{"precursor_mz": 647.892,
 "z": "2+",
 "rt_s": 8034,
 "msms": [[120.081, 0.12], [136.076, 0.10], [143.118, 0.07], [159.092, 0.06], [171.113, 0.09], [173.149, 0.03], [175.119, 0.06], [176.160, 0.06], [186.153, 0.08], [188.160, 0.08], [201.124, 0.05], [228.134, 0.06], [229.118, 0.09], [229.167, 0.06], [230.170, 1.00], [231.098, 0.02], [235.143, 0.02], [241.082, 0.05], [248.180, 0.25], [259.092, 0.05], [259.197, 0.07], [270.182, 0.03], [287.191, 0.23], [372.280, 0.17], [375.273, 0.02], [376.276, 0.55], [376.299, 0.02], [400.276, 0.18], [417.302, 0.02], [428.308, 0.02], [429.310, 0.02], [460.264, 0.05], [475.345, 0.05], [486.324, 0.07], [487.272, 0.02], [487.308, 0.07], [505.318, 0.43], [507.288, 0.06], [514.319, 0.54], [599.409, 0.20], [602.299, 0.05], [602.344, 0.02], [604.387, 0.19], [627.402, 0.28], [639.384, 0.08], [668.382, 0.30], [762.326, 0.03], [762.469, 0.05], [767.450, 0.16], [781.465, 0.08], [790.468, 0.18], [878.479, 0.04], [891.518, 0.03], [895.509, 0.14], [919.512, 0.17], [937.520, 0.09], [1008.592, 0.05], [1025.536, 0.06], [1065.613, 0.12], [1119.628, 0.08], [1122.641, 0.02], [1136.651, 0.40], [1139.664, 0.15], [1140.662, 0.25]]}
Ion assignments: y1 = 376.276, y2 = 505.318, y3 = 668.382, y4 = 781.465, y5 = 895.509, y6 = 1008.592, b1 = 287.191, b2 = 400.276, b3 = 514.319, b4 = 627.402, b5 = 790.468, b6 = 919.512, y2-18 = 487.308, y5-17 = 878.479, a1 = 259.197, a2 = 372.280, a3 = 486.324, a4 = 599.409, a5 = 762.469, a6 = 891.518, prec-17^2 = 639.384, LN internal = 228.134, Y immonium = 136.076, intact tag = 230.170
Potential peptides:
1. [+229.1629]-GLNIYEK[+229.1629]	0.99
Modifications: a TMT 6/10/11-plex tag on the N-terminus and a TMT 6/10/11-plex tag on K7
Elemental formula: C54[13C]8H101N11[15N]2O16
Calculated mass: 1293.7698 Da
Share of listed intensity explained: 62%
Source protein: Ezrin (EZR, P15311)
Observed mass: 1293.769 Da
Peptide ends: one end was not made by the enzyme
Order not shown by the fragments: none

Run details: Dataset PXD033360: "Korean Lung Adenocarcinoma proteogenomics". Organism: Homo sapiens. Sample details: material: lung tissue; clinical group: never-smoker lung adenocarcinoma without EGFR or ALK alteration; extract: tryptic peptides, high-pH reversed-phase fraction, global proteome; fraction: 10. Digest: trypsin. Run on Q Exactive, fragmented with HCD.